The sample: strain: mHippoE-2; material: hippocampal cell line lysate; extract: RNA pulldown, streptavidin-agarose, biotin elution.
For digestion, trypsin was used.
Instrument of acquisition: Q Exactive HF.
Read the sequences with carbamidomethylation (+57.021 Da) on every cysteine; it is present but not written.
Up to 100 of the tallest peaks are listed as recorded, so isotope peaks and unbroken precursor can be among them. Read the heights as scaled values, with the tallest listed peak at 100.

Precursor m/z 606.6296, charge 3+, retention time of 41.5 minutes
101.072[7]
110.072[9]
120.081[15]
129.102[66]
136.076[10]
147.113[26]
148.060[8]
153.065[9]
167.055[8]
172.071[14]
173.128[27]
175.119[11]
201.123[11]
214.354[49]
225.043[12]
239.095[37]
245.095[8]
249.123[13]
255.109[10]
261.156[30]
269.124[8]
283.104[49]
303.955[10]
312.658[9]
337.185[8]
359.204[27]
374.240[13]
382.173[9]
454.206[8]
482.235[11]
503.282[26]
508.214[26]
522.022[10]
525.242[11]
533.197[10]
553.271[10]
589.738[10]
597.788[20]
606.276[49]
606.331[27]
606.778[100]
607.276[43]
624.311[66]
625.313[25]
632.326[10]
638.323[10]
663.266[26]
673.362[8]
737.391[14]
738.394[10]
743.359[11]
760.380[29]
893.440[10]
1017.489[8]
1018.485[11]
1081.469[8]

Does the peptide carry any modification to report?
Yes, it bears oxidation on M11.

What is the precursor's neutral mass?
1816.867 Da = 3 × (m/z − 1.00728).

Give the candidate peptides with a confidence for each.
{"VPGNNAAISSM[Oxidation]QEELNK": 0.99}

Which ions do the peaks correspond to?
101.072  Imm-Q
129.102  y1-H2O
147.113  y1
261.156  y2
269.124  PGN internal
374.240  y3
454.206  y7^2
482.235  b5
503.282  y4
525.242  PGNNAA internal
553.271  b6
597.788  y10^2
624.311  b7
625.313  b7+i
632.326  y5
737.391  b8
738.394  b8+i
743.359  y6-NH3
760.380  y6
893.440  b10-H2O
1017.489  y9-CH4SO
1018.485  y9-CH4SO+i
1081.469  y9

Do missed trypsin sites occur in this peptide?
None.

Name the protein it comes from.
Rho GTPase-activating protein 21 (Arhgap21, Q6DFV3), residues 1179 to 1195.

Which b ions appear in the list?
b5, b6, b7 and b8.

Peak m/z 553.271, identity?
Identity of m/z 553.271: b6 - the first 6 residues (VPGNNA), charge 1+.